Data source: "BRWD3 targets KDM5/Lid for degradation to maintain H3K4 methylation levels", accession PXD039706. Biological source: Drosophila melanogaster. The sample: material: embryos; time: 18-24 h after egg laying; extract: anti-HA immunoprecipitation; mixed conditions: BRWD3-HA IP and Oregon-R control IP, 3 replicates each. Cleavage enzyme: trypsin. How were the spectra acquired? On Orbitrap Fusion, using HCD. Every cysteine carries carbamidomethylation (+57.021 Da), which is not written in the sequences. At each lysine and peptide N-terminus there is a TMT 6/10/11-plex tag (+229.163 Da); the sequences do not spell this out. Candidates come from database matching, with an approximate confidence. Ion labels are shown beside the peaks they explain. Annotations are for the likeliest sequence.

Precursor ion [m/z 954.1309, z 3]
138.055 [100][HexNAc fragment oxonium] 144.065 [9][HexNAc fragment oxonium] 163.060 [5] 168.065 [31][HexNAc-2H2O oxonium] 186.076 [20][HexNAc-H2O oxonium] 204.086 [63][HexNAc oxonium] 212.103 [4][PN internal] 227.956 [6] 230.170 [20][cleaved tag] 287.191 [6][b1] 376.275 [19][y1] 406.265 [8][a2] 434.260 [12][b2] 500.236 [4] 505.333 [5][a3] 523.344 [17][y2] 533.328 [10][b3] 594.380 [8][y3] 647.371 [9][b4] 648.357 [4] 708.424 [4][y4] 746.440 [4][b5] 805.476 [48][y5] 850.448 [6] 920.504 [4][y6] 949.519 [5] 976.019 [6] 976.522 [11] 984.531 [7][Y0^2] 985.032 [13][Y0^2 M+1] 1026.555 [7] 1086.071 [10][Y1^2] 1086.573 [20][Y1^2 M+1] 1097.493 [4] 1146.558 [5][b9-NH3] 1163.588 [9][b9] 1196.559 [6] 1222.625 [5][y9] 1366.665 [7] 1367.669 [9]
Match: GFVN(HexNAc2Hex3)VTSNDPNAFK (good)
Mods: an N-glycan of composition HexNAc2Hex3 on N4
Molecular formula: C117[13C]8H196N22[15N]2O51
Monoisotopic mass: 2859.3690 Da
Precursor error: +0.6 ppm
Cleavages seen: 11 of 13
Protein: 26-29kD-proteinase (CtsK1, Q9V3U6)
Location: 442-455
Taxon: Drosophila melanogaster
Neutral mass: 2859.371 Da
Order not fixed by the main ion series: T6-N8